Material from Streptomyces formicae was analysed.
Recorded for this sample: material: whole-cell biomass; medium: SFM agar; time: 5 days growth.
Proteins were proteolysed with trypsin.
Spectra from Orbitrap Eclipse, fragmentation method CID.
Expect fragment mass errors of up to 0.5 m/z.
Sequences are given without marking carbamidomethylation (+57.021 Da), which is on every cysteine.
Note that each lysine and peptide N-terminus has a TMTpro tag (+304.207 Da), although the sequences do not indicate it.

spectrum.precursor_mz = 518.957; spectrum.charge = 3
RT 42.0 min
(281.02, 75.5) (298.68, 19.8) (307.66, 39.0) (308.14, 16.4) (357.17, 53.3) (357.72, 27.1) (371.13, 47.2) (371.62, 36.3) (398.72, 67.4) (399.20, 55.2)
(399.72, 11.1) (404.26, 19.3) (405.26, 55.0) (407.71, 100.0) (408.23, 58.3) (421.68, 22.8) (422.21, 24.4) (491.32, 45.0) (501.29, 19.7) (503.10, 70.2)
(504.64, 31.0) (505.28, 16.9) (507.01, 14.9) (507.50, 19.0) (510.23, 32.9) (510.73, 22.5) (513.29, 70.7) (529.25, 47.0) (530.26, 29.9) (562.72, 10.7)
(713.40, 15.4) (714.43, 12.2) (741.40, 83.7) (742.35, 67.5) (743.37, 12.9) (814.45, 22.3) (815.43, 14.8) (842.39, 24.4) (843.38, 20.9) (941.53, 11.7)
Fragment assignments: 529.25 [y5] | 741.40 [y7] | 371.13 [y7(2+)] | 842.39 [y8] | 422.21 [y8(2+)] | 941.53 [y9] | 507.01 [y10(2+)] | 307.66 [b3(2+)] | 713.40 [b4] | 357.17 [b4(2+)] | 814.45 [b5] | 407.71 [b5(2+)] | 562.72 [b8(2+)] | 513.29 [p-H2O(3+)] | 815.43 [b5 iso1]
Possible identities:
- HTAVTPDPSAVR - 0.99
Chemical formula: C61[13C]7H112N18[15N]2O21
Theoretical neutral mass: 1553.8486 Da
Bond coverage: 6 of 11
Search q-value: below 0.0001
Protein: Histone protein Lsr2 (KY5_3897, A0A291QBT4)
Residues: 66-77
Species: Streptomyces formicae
Precursor neutral mass: 1553.849 Da